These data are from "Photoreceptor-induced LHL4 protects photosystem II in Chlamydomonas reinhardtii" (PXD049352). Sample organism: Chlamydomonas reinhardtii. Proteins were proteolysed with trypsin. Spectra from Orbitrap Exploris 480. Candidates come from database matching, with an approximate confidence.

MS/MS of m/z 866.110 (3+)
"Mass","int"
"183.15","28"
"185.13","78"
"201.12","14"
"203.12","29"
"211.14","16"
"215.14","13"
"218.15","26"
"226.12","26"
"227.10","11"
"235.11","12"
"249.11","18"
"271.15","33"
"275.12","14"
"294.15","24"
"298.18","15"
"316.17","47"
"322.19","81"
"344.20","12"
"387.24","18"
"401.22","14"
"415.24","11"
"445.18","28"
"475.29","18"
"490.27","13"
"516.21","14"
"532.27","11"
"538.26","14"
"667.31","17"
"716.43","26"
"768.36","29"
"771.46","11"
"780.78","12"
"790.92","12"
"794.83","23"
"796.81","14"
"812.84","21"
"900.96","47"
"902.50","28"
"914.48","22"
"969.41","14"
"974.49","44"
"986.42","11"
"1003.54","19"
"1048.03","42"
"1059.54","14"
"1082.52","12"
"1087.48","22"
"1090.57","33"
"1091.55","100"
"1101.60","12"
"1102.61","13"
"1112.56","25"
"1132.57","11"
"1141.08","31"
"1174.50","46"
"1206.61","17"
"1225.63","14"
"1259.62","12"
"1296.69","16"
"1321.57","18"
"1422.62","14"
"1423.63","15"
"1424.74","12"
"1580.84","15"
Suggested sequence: not identified
Observed mass: 2595.308 Da